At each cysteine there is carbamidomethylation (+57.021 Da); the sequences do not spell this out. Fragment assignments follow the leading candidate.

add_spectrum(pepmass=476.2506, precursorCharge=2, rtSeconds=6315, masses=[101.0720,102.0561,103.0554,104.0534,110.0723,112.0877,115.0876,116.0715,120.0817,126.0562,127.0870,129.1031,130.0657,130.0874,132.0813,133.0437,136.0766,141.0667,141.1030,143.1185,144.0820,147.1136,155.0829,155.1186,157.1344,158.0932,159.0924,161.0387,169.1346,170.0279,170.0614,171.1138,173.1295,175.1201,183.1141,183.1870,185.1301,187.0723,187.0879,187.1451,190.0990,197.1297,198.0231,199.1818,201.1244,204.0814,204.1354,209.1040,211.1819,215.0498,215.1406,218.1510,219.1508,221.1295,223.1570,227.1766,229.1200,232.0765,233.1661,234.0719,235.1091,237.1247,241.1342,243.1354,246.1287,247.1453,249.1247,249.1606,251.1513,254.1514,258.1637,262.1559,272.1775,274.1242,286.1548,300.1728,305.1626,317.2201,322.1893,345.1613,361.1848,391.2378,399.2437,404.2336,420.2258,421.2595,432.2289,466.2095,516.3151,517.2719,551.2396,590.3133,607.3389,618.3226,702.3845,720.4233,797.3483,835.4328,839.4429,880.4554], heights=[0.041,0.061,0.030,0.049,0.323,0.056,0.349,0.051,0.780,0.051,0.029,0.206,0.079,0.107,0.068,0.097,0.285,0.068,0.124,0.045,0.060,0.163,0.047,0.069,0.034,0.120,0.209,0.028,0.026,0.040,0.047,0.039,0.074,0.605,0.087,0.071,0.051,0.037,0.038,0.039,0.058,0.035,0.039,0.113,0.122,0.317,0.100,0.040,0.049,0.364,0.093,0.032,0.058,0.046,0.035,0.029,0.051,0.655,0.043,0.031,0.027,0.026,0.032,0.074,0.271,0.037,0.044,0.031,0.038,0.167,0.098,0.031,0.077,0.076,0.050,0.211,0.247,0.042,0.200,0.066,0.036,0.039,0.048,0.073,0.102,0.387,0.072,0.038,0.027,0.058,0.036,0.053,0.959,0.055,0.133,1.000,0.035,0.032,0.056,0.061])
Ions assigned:
mz,ion
175.1201,y1
322.1893,y2
421.2595,y3
607.3389,y4
720.4233,y5
880.4554,y6
232.0765,b2
345.1613,b3
158.0932,y1-NH3
305.1626,y2-NH3
404.2336,y3-NH3
590.3133,y4-NH3
204.0814,a2
219.1508,int. VF-CO
246.1287,int. CL-CO
247.1453,int. VF
258.1637,int. WV-CO
272.1775,int. LW-CO
274.1242,int. CL
286.1548,int. WV
300.1728,int. LW
399.2437,int. LWV
112.0877,immonium R-NH3
120.0817,immonium F
133.0437,immonium C(cam)
159.0924,immonium W
Putative peptide: ACLWVFR
P(correct): 99%
Competing matches: -
Modified residues: only the fixed ones
Molecular formula: C45H66N12O9S
Theoretical neutral mass: 950.4796 Da
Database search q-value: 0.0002
Protein's organism: Candida albicans
Precursor neutral mass: 950.487 Da
Order not shown by the fragments: none

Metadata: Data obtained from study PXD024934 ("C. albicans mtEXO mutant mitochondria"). Species of origin: Candida albicans. Conditions of this sample: material: isolated mitochondria; extract: FASP trypsin digest. Proteolysis: trypsin. Fragmentation: HCD; instrument: LTQ Orbitrap Elite.